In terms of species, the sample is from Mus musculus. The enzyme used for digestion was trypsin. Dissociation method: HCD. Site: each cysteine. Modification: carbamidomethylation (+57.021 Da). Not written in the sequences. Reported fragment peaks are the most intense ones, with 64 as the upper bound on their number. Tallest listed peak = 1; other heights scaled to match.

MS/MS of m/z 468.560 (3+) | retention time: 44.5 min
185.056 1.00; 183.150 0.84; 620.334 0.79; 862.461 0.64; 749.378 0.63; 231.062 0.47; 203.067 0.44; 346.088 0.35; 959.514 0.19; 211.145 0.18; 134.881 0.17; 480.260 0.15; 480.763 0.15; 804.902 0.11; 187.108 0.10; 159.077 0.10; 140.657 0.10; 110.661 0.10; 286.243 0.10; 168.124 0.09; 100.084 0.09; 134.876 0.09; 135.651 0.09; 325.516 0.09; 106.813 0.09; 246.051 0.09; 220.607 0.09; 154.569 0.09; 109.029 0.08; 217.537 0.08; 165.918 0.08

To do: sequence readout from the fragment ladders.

The precursor m/z of 468.560 at charge 3+ translates to a neutral mass of 1402.658 Da.

y series from the C-terminal end, starting value H2O + H+ (19.018):
y 620.334: +601.316 = an unread stretch
y 749.378: +129.044 = E
y 862.461: +113.083 = L/I
y 959.514: +97.053 = P
How far from the last y ion to MH+? 444.15 = an unread stretch

b fragments, read from the N-terminus, starting with one proton (1.007):
b2 231.062: +230.055 = a mass that would fit D + D
b3 346.088: +115.026 = D

Given the precursor mass, the b ion at 346.088 and the y ion at 959.514 break bonds that are 99.07 apart: V

From these steps alone: {230.055}DVPLE{601.316}. I and L are not distinguished.

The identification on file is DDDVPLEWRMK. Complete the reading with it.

DD accounts for the 230.055 gap (calc. 230.054).
WRMK accounts for the 601.316 gap (calc. 601.316).
The whole peptide comes to 1402.655 Da, against 1402.658 measured.

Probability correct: 99%
What each peak is:
int PL-CO	183.150
a(2)	203.067
int PL	211.145
b(2)	231.062
b(3)	346.088
y(7)²⁺	480.260
y(7)²⁺ M+1	480.763
y(4)	620.334
y(5)	749.378
y(6)	862.461
y(7)	959.514